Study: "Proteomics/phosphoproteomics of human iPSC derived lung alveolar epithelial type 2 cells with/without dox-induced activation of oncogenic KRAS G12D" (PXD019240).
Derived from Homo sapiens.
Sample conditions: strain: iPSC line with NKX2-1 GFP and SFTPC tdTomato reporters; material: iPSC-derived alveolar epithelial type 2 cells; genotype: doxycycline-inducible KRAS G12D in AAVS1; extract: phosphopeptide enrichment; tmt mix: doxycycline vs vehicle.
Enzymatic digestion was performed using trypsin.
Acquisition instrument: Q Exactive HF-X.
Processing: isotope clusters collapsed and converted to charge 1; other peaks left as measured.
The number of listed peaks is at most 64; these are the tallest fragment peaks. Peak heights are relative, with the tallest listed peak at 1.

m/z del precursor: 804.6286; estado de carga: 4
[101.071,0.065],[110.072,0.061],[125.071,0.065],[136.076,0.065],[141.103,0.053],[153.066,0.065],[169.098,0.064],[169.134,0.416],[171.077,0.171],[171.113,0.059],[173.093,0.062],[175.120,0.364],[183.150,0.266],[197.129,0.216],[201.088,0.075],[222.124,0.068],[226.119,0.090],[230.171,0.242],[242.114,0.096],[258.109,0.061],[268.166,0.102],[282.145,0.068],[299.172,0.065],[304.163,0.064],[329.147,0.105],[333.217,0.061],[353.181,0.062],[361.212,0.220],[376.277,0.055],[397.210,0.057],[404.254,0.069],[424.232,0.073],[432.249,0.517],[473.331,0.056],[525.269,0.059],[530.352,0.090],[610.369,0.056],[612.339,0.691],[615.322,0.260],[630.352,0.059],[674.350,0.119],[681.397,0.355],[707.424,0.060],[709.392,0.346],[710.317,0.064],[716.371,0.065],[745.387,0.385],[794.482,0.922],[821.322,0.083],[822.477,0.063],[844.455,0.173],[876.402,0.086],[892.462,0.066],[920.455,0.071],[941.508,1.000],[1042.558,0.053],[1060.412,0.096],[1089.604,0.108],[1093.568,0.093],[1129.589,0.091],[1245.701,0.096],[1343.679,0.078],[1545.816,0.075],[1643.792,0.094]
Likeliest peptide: (tmt)-MAPT(ph)PIPTRS(ph)PSDSSTASTPVAEQIER
Match probability: 60%
Other possibilities: (tmt)-MAPT(ph)PIPT(ph)RSPSDSSTASTPVAEQIER 10%; (tmt)-MAPT(ph)PIPTRSPSDS(ph)STASTPVAEQIER 5%; (tmt)-MAPT(ph)PIPTRSPSDSS(ph)TASTPVAEQIER 5%; something else 20%
From protein: Drebrin (DBN1, Q16643) | Location: 328-354 | Measured neutral mass: 3214.485 Da
Peak assignments under the best match:
  175.120 y1
  304.163 y2
  674.350 y5
  745.387 y6
  844.455 y7
  941.508 y8
  1042.558 y9
  1129.589 y10
  361.212 b1
  432.249 b2
  710.317 b4
  920.455 b6
  612.339 b4-H3PO4
  709.392 b5-H3PO4
  822.477 b6-H3PO4
  1343.679 b10-H3PO4
  333.217 a1
  404.254 a2
  892.462 a6
  141.103 internal-AP-CO
  169.098 internal-AP
  169.134 internal-PV-CO
  171.113 internal-VA
  173.093 internal-TA
  197.129 internal-PV
  201.088 internal-AE
  258.109 internal-EQ
  268.166 internal-PVA
  329.147 internal-AEQ
  397.210 internal-PVAE
  525.269 internal-PVAEQ
  101.071 immonium Q
  230.171 intact tag